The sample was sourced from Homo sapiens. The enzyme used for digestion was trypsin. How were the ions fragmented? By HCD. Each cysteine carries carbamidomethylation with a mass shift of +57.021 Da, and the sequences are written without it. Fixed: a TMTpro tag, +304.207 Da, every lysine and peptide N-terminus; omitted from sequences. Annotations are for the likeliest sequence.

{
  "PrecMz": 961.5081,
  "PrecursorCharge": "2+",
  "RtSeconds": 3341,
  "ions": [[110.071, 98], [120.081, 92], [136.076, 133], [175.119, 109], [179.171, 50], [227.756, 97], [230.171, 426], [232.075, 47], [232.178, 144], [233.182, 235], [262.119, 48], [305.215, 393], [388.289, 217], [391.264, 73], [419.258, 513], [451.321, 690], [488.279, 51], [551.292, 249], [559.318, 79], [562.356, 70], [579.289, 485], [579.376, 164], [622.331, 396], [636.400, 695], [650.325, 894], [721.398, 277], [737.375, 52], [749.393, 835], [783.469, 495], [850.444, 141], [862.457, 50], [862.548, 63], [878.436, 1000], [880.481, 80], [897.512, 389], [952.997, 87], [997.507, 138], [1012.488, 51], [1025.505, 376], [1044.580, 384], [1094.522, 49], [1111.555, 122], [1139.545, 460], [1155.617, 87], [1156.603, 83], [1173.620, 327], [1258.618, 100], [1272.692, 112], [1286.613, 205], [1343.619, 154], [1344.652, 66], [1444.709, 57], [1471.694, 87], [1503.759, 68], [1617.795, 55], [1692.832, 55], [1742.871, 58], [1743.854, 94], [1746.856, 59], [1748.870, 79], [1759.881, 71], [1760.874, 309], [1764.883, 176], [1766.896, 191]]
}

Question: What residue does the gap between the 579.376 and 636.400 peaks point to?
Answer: The peaks are 57.024 apart, matching glycine (G) with residue mass 57.021.

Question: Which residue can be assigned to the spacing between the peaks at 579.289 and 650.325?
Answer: The match is alanine (A): gap 71.036, residue mass 71.037.

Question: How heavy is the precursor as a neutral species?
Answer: 1921.002 Da. Working: subtract the proton mass 1.00728 from the m/z, then multiply by 2.

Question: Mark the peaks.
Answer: 451.321 is y1 +K, 579.376 is y2 +Q, 636.400 is y3 +G, 783.469 is y4 +F, 897.512 is y5 +N, 1044.580 is y6 +F, 1173.620 is y7 +E, 1272.692 is y8 +V, 1503.759 is y10 +CA, 419.258 is b1 +N, 579.289 is b2 +C, 650.325 is b3 +A, 749.393 is b4 +V, 878.436 is b5 +E, 1025.505 is b6 +F, 1139.545 is b7 +N, 1286.613 is b8 +F, 1471.694 is b10 +GQ, 562.356 is y2-NH3, 880.481 is y5-NH3, 1155.617 is y7-H2O, 1156.603 is y7-NH3, 391.264 is a1, 551.292 is a2, 622.331 is a3, 721.398 is a4, 850.444 is a5, 997.507 is a6, 1111.555 is a7, 1258.618 is a8, 952.997 is precursor-NH3²⁺, 232.075 is CA internal, 262.119 is FN internal, 120.081 is imm. F, 305.215 is cleaved tag

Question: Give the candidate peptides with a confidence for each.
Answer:
1) NCAVEFNFGQK (secure, 99%)

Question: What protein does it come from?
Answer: Heterogeneous nuclear ribonucleoprotein U (HNRNPU, Q00839), residues 452 to 462.

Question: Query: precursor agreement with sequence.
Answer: The expected m/z is 961.5079, making the error +0.2 ppm.

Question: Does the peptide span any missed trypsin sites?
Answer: Missed sites: 0.

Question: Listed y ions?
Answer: y1, y2, y3, y4, y5, y6, y7, y8 and y10.